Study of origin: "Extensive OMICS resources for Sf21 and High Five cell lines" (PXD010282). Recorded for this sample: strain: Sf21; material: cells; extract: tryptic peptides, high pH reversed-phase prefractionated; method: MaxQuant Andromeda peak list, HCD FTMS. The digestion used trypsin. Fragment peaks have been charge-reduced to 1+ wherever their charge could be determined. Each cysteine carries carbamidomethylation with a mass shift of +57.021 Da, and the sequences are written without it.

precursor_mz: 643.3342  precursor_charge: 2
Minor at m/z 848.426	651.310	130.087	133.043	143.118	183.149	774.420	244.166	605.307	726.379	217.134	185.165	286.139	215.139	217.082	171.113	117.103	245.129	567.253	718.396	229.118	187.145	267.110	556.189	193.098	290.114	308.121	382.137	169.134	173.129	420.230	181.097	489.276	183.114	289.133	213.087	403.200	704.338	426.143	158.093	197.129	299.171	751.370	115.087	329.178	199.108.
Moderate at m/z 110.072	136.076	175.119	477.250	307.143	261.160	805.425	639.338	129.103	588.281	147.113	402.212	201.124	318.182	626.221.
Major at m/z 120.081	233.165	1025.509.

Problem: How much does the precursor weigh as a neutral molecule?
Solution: Neutral mass = 2 × (m/z − 1.00728) = 1284.654 Da.

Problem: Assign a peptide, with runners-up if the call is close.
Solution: FIGYSLQGLCK
Confidence in the match: 99%

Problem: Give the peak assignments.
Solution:
ion	m/z
y1	147.11
y2	307.14
y3	420.23
y4	477.25
y5	605.31
y6	718.40
y7	805.43
y9	1025.51
b2	261.16
b3	318.18
y1-H2O	129.10
y1-NH3	130.09
y2-H2O	289.13
y2-NH3	290.11
y3-NH3	403.20
y5-NH3	588.28
b8-H2O	848.43
a2	233.17
internal IG-CO	143.12
internal IG	171.11
internal SL-CO	173.13
internal SL-H2O	183.11
internal SL	201.12
internal LQG	299.17
immonium F	120.08
immonium C(cam)	133.04
immonium Y	136.08

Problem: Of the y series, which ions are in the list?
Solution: y1, y2, y3, y4, y5, y6, y7 and y9.

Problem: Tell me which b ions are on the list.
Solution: b2 and b3.

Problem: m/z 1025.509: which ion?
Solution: m/z 1025.509 corresponds to y9, i.e. the last 9 residues (GYSLQGLCK), charge 1+.

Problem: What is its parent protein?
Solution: Phosphate carrier protein, mitochondrial (LOC118278624, A0A9R0E7A5, Spodoptera frugiperda), residues 119 to 129; number of other genes with the same peptide: 2.